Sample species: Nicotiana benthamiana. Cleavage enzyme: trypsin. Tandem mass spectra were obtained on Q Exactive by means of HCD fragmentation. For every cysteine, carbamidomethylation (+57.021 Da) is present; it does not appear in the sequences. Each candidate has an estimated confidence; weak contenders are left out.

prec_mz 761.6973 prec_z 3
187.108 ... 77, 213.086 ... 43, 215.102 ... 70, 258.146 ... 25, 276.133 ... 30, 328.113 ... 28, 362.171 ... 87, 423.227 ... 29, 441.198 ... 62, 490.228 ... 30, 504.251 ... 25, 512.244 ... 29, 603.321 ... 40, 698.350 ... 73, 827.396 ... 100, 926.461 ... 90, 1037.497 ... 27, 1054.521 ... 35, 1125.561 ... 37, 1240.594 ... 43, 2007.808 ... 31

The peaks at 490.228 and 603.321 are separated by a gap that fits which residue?
The two peaks differ by 113.093; this matches leucine or isoleucine (L/I), residue mass 113.084.

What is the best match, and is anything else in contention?
DVFAGIDPDLDAQVEFGAFQ(deam)K (probable)

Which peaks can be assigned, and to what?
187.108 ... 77 a2, 213.086 ... 43 int. DP, 215.102 ... 70 b2, 258.146 ... 25 y2-H2O, 276.133 ... 30 int. FAG, 328.113 ... 28 int. DPD, 362.171 ... 87 b3, 423.227 ... 29 y3, 441.198 ... 62 int. IDPD, 490.228 ... 30 b5, 504.251 ... 25 ?, 512.244 ... 29 ?, 603.321 ... 40 b6, 698.350 ... 73 y6, 827.396 ... 100 y7, 926.461 ... 90 y8, 1037.497 ... 27 y9-NH3, 1054.521 ... 35 y9, 1125.561 ... 37 y10, 1240.594 ... 43 y11, 2007.808 ... 31 ?

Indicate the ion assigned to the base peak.
m/z 827.396 is due to y7, that is, the last 7 residues (EFGAFQK), charge 1+.

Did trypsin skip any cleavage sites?
Missed sites: 0.